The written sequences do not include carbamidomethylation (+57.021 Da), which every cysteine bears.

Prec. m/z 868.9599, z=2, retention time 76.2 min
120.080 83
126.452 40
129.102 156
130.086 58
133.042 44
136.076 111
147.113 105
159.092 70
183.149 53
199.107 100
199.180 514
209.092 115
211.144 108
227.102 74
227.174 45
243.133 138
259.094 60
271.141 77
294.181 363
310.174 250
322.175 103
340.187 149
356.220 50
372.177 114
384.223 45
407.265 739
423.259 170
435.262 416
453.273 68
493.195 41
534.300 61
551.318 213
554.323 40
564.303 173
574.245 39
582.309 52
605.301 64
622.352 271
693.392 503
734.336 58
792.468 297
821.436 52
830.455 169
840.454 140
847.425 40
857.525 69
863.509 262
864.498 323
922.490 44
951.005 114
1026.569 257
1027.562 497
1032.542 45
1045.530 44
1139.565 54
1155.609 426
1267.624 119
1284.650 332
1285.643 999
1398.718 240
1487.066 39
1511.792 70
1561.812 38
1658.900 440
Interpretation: EPLIEEYAVAAQIYK
Certainty: 99%
Chemical formula: C81H125N17O25
Calculated mass: 1735.9033 Da
Precursor error: +1.1 ppm
Intensity explained: 55%
Cleavages seen: 13 of 14
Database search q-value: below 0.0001
Source protein: AMP deaminase (SMACR_00470, A0A8S8ZX47)
Neutral mass: 1735.905 Da
What each peak is: [(147.113, "y1"), (310.174, "y2"), (423.259, "y3"), (551.318, "y4"), (622.352, "y5"), (693.392, "y6"), (792.468, "y7"), (863.509, "y8"), (1026.569, "y9"), (1155.609, "y10"), (1284.650, "y11"), (227.102, "b2"), (340.187, "b3"), (453.273, "b4"), (582.309, "b5"), (129.102, "y1-H2O"), (130.086, "y1-NH3"), (534.300, "y4-NH3"), (1267.624, "y11-NH3"), (209.092, "b2-H2O"), (322.175, "b3-H2O"), (435.262, "b4-H2O"), (564.303, "b5-H2O"), (199.107, "a2"), (183.149, "int. PL-CO"), (199.180, "int. LI-CO"), (211.144, "int. PL"), (227.174, "int. LI"), (243.133, "int. IE"), (259.094, "int. EE"), (271.141, "int. AAQ"), (356.220, "int. LIE"), (372.177, "int. IEE"), (384.223, "int. AAQI"), (493.195, "int. EEYA"), (136.076, "imm Y")]

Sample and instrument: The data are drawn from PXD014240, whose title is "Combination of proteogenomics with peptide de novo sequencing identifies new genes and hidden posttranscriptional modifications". The sample is from Sordaria macrospora. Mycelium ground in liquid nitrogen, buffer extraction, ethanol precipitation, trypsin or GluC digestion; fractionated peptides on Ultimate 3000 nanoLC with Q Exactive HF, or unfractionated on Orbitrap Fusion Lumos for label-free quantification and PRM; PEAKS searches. Conditions of this sample: strain: R19027 (wild type); genotype: wild type; genome: PRJNA391581; material: mycelium; time: 7 days; medium: BMM liquid medium; method: trypsin digestion, pH 8. Protein cleavage by trypsin.